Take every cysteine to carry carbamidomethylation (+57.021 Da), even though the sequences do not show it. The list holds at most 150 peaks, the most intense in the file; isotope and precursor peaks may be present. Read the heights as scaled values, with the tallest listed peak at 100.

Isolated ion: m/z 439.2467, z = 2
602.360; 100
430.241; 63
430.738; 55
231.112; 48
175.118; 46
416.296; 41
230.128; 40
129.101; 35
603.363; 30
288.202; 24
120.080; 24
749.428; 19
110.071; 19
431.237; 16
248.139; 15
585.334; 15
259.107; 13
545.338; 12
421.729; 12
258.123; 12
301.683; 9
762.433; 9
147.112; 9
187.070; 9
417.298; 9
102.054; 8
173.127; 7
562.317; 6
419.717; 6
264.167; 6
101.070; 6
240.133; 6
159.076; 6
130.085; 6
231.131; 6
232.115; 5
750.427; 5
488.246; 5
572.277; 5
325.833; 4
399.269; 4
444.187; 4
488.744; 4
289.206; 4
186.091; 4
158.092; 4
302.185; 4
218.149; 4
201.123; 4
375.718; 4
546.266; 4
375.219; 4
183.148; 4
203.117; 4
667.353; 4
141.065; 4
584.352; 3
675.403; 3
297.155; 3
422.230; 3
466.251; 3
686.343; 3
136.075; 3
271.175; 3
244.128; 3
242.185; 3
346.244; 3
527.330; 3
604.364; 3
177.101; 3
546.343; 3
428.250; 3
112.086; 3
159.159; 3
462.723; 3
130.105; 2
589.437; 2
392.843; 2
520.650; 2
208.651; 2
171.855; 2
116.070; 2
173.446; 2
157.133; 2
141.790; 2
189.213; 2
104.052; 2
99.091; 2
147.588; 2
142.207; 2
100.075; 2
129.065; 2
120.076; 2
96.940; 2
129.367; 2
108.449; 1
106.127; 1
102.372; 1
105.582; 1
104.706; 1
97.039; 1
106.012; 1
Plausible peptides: {"QFGEKLR": "high, 99%"}
Precursor error: -3.3 ppm; Bonds covered: 6 of 6; Order not fixed by the main ion series: none
Annotation: 101.070 a(1), 102.054 immonium E, 112.086 immonium R-NH3, 120.080 immonium F, 158.092 y(1)-NH3, 159.076 internal GE-CO, 175.118 y(1), 187.070 internal GE, 242.185 internal KL, 248.139 a(2), 258.123 b(2)-H2O, 259.107 b(2)-NH3, 264.167 y(4)-H2O^2, 271.175 y(2)-NH3, 288.202 y(2), 289.206 y(2) isotope, 301.683 y(5)^2, 302.185 y(5)^2 isotope, 375.219 y(6)^2, 399.269 y(3)-NH3, 416.296 y(3), 417.298 y(3) isotope, 428.250 internal GEKL, 430.241 precursor-H2O^2, 444.187 b(4)-H2O, 527.330 y(4)-H2O, 545.338 y(4), 546.343 y(4) isotope, 572.277 b(5)-H2O, 584.352 y(5)-H2O, 585.334 y(5)-NH3, 602.360 y(5), 603.363 y(5) isotope, 604.364 y(5) 2nd isotope, 686.343 b(6)-NH3, 749.428 y(6), 750.427 y(6) isotope
Probable second peptide in the scan: LSLTDKAK, 2+, precursor 438.26. Ions: 147.112 y(1), 201.123 b(2), 218.149 y(2), 346.244 y(3), 562.317 y(5), 675.403 y(6), 762.433 y(7)

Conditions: Derived from Flavobacterium johnsoniae UW101. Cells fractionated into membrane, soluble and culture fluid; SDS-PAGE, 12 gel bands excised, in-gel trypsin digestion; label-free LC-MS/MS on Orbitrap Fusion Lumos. The sample: strain: UW101; extract: SDS-PAGE gel bands, trypsin digest. Protease used: trypsin. Tandem mass spectra were obtained on Orbitrap Fusion Lumos.